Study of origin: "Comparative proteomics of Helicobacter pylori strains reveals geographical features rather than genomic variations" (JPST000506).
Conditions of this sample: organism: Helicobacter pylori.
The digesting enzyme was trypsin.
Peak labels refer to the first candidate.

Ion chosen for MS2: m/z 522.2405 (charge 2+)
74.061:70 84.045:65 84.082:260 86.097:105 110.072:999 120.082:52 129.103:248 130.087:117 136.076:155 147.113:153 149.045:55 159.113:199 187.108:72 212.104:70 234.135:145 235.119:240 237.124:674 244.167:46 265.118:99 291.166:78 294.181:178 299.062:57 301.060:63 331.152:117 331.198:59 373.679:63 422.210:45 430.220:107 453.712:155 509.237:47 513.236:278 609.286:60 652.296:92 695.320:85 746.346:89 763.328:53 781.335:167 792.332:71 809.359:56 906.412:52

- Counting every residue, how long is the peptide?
  A total of 9 residues.

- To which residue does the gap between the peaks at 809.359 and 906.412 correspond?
  Peak-to-peak difference 97.053; matches proline (P), residue mass 97.053.

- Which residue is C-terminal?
  The residue is lysine (K).

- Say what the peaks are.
  y1: 147.113
y3: 291.166
y4: 422.210
y5: 509.237
y6: 695.320
y7: 809.359
y8: 906.412
y8^2+: 453.712
b2: 235.119
y1-18: 129.103
y1-17: 130.087
b3-18: 331.152
b7-18: 792.332
precursor-18^2+: 513.236
int PN: 212.104
Imm-K-17: 84.082
Imm-H: 110.072

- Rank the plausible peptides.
  HPNWSMGSK, 99%

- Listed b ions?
  b2.

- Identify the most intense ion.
  Ion: Imm-H. m/z: 110.072. Corresponds to the immonium ion of histidine.